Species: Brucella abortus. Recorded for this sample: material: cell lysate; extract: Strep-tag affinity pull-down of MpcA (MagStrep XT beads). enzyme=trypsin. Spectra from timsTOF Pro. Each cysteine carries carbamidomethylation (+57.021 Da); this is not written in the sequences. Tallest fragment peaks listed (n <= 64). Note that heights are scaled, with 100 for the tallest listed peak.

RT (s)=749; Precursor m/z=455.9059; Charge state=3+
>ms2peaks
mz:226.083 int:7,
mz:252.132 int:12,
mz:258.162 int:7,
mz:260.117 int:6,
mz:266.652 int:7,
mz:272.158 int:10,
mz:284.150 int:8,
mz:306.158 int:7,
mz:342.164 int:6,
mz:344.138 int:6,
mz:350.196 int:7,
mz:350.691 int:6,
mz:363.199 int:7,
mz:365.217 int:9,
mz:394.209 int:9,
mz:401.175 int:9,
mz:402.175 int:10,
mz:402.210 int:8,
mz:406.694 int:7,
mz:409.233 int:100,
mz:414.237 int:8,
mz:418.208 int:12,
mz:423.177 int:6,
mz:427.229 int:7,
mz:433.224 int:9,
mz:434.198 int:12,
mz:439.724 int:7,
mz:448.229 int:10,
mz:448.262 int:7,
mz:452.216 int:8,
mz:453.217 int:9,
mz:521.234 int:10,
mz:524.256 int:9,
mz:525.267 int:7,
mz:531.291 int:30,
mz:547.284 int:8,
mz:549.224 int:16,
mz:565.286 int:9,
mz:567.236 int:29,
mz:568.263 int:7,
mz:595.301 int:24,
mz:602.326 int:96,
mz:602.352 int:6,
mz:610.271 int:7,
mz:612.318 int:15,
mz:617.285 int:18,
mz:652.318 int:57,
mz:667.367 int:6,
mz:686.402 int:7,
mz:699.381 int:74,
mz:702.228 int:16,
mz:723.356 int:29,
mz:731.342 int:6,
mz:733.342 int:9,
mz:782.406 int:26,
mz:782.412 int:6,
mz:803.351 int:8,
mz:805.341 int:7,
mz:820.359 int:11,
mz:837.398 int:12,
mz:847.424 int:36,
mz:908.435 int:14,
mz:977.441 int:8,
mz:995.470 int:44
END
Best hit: IASVSANAGADPHR, 90%
Mods: none | Molecular formula: C56H92N20O20 | Calculated monoisotopic mass: 1364.6797 Da | Explained intensity: 32% | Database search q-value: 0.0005 | Protein match: PmbA (pmbA, Q579N4) | Position in protein: 69-82 | Protein's organism: Brucella abortus
Interpreted peaks:
ion	m/z
b3	272.158
y3	409.233
y13+++	418.208
y4	524.256
y5	595.301
y6	652.318
y7	723.356
y8-NH3	820.359
y8	837.398
y9	908.435
y10	995.470